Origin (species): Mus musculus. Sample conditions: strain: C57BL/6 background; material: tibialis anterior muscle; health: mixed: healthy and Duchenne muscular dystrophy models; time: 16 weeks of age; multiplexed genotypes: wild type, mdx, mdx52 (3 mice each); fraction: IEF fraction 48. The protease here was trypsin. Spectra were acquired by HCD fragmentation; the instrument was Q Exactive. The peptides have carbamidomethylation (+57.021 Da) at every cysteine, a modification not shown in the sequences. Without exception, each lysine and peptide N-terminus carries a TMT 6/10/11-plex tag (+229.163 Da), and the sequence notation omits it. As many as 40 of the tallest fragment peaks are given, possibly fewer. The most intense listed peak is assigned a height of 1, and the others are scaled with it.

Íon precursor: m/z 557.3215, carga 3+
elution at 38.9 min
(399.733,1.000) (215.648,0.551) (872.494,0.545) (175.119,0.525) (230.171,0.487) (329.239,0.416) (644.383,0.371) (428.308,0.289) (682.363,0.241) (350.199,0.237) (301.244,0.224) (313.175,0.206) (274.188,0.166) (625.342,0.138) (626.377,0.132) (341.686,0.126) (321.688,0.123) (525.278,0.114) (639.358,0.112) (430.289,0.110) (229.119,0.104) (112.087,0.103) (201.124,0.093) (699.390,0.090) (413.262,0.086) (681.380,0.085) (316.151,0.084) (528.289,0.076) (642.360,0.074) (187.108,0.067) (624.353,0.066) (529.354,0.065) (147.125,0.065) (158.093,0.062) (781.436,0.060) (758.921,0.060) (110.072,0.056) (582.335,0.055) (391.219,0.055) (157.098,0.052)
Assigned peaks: 175.119 = y1 | 274.188 = y2 | 430.289 = y3 | 215.648 = y3^2+ | 321.688 = y5^2+ | 699.390 = y6 | 350.199 = y6^2+ | 399.733 = y7^2+ | 329.239 = b1 | 428.308 = b2 | 644.383 = b4 | 872.494 = b6 | 158.093 = y1-NH3 | 413.262 = y3-NH3 | 528.289 = y4-NH3 | 624.353 = y5-H2O | 625.342 = y5-NH3 | 313.175 = y5-NH3^2+ | 681.380 = y6-H2O | 682.363 = y6-NH3 | 341.686 = y6-NH3^2+ | 781.436 = y7-NH3 | 391.219 = y7-NH3^2+ | 626.377 = b4-H2O | 301.244 = a1 | 529.354 = a3 | 157.098 = VG internal | 201.124 = SL internal | 229.119 = VE internal | 316.151 = VES internal | 112.087 = immonium R-NH3 | 230.171 = whole tag
Best match: VVESLDVGPDRVR (confident)
Theoretical neutral mass: 1668.9362 Da | Share of listed intensity explained: 92% | Cleavages seen: 9 of 12 | Source protein: Collagen alpha-3(VI) chain (Col6a3, E9PWQ3) | Location: 1051-1063